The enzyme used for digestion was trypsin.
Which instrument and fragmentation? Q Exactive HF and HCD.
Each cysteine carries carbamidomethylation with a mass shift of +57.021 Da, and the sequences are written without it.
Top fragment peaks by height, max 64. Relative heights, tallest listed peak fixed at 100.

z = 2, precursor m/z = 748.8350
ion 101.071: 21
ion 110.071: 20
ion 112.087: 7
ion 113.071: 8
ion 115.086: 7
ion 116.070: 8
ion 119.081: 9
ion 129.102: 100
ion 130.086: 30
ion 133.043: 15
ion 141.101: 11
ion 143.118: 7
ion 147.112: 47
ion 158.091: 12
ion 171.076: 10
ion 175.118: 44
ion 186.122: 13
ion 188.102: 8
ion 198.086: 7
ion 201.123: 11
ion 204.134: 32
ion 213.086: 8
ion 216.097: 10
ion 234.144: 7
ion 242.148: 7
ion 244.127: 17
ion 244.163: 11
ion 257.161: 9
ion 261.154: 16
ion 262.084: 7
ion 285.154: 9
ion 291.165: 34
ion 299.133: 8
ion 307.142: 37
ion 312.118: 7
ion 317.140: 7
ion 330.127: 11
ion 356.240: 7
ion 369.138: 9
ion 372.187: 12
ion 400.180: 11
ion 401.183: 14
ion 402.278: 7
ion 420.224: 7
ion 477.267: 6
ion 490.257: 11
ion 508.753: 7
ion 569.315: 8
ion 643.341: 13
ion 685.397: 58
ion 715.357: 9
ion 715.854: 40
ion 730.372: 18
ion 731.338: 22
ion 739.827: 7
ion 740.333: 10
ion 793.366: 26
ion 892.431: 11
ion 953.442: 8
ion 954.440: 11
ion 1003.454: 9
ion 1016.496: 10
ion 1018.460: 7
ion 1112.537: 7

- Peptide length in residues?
  Number of residues: 13.

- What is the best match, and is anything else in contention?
  * QSTCQVTSDTQNK (99%)

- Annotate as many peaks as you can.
  101.07 (a1+), 129.10 (y1-H2O+), 130.09 (y1-NH3+), 133.04 (imm C(cam)), 147.11 (y1+), 188.10 (a2+), 198.09 (b2-H2O+), 216.10 (b2+), 244.13 (y2-NH3+), 261.15 (y2+), 299.13 (b3-H2O+), 317.14 (b3+), 372.19 (y3-NH3+), 490.26 (y4+), 739.83 (precursor-H2O++), 740.33 (precursor-H2O++ isotope), 793.37 (y7+), 892.43 (y8+), 1003.45 (y9-NH3+)

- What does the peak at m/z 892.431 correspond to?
  The peak at m/z 892.431 belongs to y8+, i.e. the last 8 residues (VTSDTQNK), charge 1+.

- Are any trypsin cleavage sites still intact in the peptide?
  No.

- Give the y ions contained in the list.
  y1, y2, y4, y7 and y8.

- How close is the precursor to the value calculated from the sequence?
  The m/z calculates to 748.8359, so the error is -1.2 ppm.